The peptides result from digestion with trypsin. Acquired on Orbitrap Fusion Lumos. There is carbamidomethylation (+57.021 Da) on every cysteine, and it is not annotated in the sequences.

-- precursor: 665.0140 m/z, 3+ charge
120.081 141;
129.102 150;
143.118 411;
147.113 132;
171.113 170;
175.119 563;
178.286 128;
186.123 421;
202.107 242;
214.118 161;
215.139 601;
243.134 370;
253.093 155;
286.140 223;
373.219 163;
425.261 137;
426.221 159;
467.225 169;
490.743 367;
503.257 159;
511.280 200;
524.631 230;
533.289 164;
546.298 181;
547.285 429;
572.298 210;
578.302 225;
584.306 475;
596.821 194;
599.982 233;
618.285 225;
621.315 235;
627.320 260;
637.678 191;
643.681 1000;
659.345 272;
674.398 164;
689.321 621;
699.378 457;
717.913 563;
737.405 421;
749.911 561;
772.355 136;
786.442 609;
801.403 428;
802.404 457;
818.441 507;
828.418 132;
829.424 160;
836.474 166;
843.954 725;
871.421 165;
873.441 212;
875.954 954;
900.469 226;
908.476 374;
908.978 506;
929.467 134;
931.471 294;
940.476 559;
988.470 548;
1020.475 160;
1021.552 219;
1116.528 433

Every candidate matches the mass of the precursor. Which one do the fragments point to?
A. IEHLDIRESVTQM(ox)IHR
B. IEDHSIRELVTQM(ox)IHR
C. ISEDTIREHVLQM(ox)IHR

Select B (IEDHSIRELVTQM(ox)IHR).

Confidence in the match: 0.99
Peak assignments: 175.119 y1+, 215.139 a2+, 243.134 b2+, 425.261 y3+, 426.221 b7++, 490.743 b8++, 547.285 b9++, 572.298 y4+, 584.306 y14+++, 596.821 b10++, 627.320 y15+++, 643.681 precursor-CH4SO+++, 659.345 precursor-NH3+++, 717.913 y12-CH4SO++, 737.405 y6-CH4SO+, 749.911 y12++, 786.442 y13-CH4SO++, 801.403 y6+, 818.441 y13++, 836.474 y7-CH4SO+, 843.954 y14-CH4SO++, 875.954 y14++, 900.469 y7+, 908.476 y15-CH4SO++, 908.978 y15-CH4SO++ M+1, 931.471 y15-H2O++, 940.476 y15++